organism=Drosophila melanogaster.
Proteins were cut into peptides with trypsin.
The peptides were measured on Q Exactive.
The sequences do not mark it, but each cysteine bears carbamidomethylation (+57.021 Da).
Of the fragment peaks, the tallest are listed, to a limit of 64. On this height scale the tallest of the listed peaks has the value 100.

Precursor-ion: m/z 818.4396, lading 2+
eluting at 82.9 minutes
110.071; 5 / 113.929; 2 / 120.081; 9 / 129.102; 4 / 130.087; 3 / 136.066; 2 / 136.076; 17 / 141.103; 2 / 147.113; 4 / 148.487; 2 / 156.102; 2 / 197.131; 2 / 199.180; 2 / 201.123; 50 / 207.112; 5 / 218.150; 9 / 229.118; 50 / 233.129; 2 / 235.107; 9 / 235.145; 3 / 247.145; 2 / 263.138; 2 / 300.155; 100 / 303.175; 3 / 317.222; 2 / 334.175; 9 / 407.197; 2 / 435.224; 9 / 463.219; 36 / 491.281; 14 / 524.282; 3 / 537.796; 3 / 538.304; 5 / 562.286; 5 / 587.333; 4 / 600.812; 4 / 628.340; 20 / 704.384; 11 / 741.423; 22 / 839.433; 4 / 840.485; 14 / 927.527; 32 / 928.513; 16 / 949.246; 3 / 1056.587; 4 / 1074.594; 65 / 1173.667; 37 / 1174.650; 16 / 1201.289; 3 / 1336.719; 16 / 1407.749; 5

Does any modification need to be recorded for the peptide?
No, nothing to report.

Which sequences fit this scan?
* DIAYVFSVIHSSVAK: 99%

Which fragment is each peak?
110.071 (Imm-H), 120.081 (Imm-F), 129.102 (y1-H2O), 130.087 (y1-NH3), 136.076 (Imm-Y), 147.113 (y1), 201.123 (a2), 207.112 (int AY-CO), 218.150 (y2), 229.118 (b2), 235.107 (int AY), 235.145 (int YV-CO), 247.145 (int VF), 263.138 (int YV), 300.155 (b3), 317.222 (y3), 334.175 (int AYV), 435.224 (a4), 463.219 (b4), 491.281 (y5), 537.796 (y10++), 562.286 (b5), 587.333 (y11++), 628.340 (y6), 704.384 (y13++), 741.423 (y7), 840.485 (y8), 927.527 (y9), 1056.587 (y10-H2O), 1074.594 (y10), 1173.667 (y11), 1336.719 (y12), 1407.749 (y13)

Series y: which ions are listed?
y1, y2, y3, y5, y6, y7, y8, y9, y10, y11, y12 and y13.

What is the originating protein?
Dynein axonemal heavy chain 2 (kl-2, Q5LJP0), residues 2985 to 2999; it is shared, with other genes numbering 1.

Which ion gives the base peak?
At m/z 300.155 the ion is b3, which denotes the first 3 residues (DIA), charge 1+.